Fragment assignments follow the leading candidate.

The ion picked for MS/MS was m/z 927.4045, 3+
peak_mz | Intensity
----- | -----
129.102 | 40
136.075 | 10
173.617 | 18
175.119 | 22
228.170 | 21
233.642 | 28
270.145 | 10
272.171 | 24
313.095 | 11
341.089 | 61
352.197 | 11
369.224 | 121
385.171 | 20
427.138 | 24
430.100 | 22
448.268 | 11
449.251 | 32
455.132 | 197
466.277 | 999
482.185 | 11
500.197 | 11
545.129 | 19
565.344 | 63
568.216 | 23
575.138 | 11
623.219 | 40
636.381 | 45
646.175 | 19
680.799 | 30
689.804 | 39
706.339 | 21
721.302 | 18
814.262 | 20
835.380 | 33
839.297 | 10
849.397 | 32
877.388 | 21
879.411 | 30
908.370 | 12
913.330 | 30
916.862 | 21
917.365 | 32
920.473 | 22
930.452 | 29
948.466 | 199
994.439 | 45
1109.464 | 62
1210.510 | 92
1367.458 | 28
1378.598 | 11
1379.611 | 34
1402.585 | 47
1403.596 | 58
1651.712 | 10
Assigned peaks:
136.075	immonium Y
175.119	y1+
228.170	b2+
233.642	y4++
270.145	internal PAT
272.171	y2+
313.095	internal PY(ph)-CO
341.089	internal PY(ph)
352.197	y3-NH3+
369.224	y3+
385.171	internal PATD
430.100	internal DY(ph)A
448.268	y4-H2O+
449.251	y4-NH3+
455.132	internal PY(ph)N
466.277	y4+
500.197	internal PATDD
545.129	internal DDY(ph)A
565.344	y5+
568.216	internal LPY(ph)N
575.138	internal TDDY(ph)
623.219	internal PY(ph)NPA
636.381	y6+
680.799	y12-H2O++
689.804	y12++
706.339	b6+
835.380	b7+
879.411	y7+
916.862	y15++
917.365	y15++ 13C
920.473	a8+
930.452	b8-H2O+
948.466	b8+
994.439	y8+
1109.464	y9+
1210.510	y10+
1378.598	y12+
1402.585	b11+
1403.596	b11+ 13C
Possible peptides:
#1 VKEEGYELPY(ph)NPATDDY(ph)AVPPPR, 0.99
Modified residues: phosphorylation on Y10 and phosphorylation on Y17; Chemical formula: C119H176N28O45P2; Monoisotopic mass: 2779.1820 Da; Precursor mass error: +3.5 ppm; Bonds covered: 15 of 22; Order not fixed by the main ion series: V1-K2, E3-Y6, P9-N11, P12-A13

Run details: Sample: chemically synthesised peptides.